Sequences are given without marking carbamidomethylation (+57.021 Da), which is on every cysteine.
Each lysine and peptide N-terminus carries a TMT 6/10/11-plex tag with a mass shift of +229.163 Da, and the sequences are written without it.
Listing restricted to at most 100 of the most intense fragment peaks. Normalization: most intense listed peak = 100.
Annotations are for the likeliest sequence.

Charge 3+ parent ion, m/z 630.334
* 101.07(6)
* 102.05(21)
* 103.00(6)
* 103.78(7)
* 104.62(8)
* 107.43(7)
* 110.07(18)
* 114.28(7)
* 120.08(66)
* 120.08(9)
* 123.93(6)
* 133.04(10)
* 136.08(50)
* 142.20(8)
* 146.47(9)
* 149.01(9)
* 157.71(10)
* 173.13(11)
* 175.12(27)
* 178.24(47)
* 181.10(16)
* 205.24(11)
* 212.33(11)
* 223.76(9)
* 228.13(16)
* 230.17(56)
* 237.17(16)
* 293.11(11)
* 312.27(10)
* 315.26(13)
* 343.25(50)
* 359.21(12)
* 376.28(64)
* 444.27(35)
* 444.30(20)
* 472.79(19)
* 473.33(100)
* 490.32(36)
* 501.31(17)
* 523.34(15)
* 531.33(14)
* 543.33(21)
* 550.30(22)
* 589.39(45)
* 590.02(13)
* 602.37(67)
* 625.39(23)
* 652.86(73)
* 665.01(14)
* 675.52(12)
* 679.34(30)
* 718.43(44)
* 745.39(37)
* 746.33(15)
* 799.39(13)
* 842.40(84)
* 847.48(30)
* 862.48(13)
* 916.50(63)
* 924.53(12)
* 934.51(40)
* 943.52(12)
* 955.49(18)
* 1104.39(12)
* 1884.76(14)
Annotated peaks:
y1+ +R 175.12
y4+ +EFV 550.30
y5+ +E 679.34
y6+ +Y 842.40
y7+ +I 955.49
b1+ +I 343.25
b2+ +F 490.32
b3+ +V 589.39
b4+ +E 718.43
b5+ +E 847.48
b6+ +S 934.51
b6-H2O+ 916.50
a1+ 315.26
E immonium 102.05
F immonium 120.08
Y immonium 136.08
whole tag 230.17
Suggested sequence: IFVEESIYEEFVR
Certainty: 99%
Mods: only the fixed ones
Backbone bonds with an ion: 10 of 12
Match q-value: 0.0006
Neutral mass: 1887.980 Da
Order taken from the database: E10-V12

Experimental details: Sample from Felis catus. Sample conditions: material: kidney medulla. Cleaved with trypsin. Instrument of acquisition: Orbitrap Fusion Lumos.